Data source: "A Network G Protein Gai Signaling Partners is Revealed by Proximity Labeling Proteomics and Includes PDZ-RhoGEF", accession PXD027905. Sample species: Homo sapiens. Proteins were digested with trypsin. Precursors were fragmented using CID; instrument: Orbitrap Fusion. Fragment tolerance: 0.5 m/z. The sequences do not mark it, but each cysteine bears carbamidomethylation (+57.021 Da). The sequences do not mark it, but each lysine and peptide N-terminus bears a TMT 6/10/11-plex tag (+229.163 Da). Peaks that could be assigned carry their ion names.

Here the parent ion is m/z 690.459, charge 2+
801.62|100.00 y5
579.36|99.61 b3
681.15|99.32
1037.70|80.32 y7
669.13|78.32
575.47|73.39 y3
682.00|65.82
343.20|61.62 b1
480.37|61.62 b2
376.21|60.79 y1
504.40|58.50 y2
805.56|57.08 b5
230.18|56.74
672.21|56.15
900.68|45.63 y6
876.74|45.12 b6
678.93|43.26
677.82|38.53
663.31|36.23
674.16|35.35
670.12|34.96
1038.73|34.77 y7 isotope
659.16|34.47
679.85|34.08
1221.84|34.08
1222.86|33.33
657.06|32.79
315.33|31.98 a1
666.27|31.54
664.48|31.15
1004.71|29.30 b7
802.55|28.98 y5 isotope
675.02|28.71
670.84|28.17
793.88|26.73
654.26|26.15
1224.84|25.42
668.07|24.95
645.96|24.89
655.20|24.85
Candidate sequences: {"IHVILAQK": "almost certain"}
Modified residues: only the fixed ones
Elemental formula: C59[13C]8H116N14[15N]2O14
Theoretical neutral mass: 1378.9066 Da
Intensity explained: 47%
Organism: Homo sapiens
Observed mass: 1378.903 Da
Stretches of unproven order: none